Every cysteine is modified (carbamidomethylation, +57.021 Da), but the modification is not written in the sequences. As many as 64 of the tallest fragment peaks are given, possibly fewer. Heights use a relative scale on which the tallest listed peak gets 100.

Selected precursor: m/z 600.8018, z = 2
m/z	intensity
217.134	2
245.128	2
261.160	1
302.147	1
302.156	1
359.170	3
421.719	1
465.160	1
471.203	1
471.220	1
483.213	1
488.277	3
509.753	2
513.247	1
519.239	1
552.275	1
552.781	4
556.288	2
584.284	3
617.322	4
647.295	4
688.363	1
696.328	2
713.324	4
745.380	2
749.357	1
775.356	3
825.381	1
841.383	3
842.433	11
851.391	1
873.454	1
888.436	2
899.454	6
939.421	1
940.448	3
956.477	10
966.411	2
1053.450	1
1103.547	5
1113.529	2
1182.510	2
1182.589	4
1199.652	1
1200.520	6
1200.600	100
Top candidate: PFGGPGAEQVNK - confident, 99%
Modifications: none; Molecular formula: C53H81N15O17; Precursor mass error: -3.7 ppm; Intensity explained: 78%; Bonds covered: 10 of 11; Specificity: one end was not made by the enzyme
Interpreted peaks:
217.134	2	a2
245.128	2	b2
261.160	1	unknown
302.147	1	b3
302.156	1	unknown
359.170	3	b4
421.719	1	y8(2+)
465.160	1	unknown
471.203	1	unknown
471.220	1	internal EQVN
483.213	1	unknown
488.277	3	y4
509.753	2	unknown
513.247	1	b6
519.239	1	unknown
552.275	1	y11(2+)
552.781	4	unknown
556.288	2	a7
584.284	3	b7
617.322	4	y5
647.295	4	unknown
688.363	1	y6
696.328	2	unknown
713.324	4	b8
745.380	2	y7
749.357	1	unknown
775.356	3	unknown
825.381	1	unknown
841.383	3	b9
842.433	11	y8
851.391	1	unknown
873.454	1	unknown
888.436	2	unknown
899.454	6	y9
939.421	1	unknown
940.448	3	b10
956.477	10	y10
966.411	2	unknown
1053.450	1	unknown
1103.547	5	y11
1113.529	2	unknown
1182.510	2	unknown
1182.589	4	unknown
1199.652	1	unknown
1200.520	6	unknown
1200.600	100	prec

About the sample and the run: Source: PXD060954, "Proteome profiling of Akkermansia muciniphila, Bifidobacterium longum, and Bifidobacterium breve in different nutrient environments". The sample material stems from Akkermansia muciniphila ATCC BAA-835. Sample conditions: strain: ATCC BAA-835; treatment: monoculture; medium: BHI base medium; material: cell pellet; time: 24 h. Cleaved with trypsin. Measurements were performed with timsTOF Pro as the instrument.